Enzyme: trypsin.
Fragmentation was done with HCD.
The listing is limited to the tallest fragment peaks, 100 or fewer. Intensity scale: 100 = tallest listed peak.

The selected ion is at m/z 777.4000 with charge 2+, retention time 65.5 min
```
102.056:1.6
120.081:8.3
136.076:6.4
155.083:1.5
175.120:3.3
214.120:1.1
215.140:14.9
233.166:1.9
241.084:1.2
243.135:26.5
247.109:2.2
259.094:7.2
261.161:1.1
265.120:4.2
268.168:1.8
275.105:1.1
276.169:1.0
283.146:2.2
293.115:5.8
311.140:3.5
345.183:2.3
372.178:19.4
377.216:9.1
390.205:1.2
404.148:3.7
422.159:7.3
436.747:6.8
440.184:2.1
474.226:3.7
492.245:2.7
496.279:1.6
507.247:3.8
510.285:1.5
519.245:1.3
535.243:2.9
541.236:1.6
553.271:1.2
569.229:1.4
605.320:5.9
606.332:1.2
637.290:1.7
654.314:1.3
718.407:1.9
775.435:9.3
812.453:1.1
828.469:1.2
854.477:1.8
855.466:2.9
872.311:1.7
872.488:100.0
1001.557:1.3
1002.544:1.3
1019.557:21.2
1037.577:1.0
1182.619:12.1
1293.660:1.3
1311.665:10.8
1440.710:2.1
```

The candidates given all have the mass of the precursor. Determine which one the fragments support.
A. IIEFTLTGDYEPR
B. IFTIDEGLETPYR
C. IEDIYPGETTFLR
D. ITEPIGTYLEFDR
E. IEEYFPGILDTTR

Choice E, IEEYFPGILDTTR.

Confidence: almost certain
Interpreted peaks:
mz,ion
102.056,immonium E
120.081,immonium F
136.076,immonium Y
155.083,int. PG
175.120,y1
215.140,a2
241.084,int. EE-H2O
243.135,b2
259.094,int. EE
265.120,int. EY-CO
268.168,int. PGI
275.105,int. EY-H2O
276.169,y2
283.146,int. YF-CO
293.115,int. EY
311.140,int. YF
372.178,b3
377.216,y3
404.148,int. EEY-H2O
422.159,int. EEY
436.747,y8²⁺
440.184,int. EYF
492.245,y4
496.279,int. PGILD
507.247,a4
510.285,y9²⁺
535.243,b4
569.229,int. EEYF
718.407,y6
775.435,y7
854.477,y8-H2O
855.466,y8-NH3
872.488,y8
1019.557,y9
1182.619,y10
1293.660,y11-H2O
1311.665,y11
1440.710,y12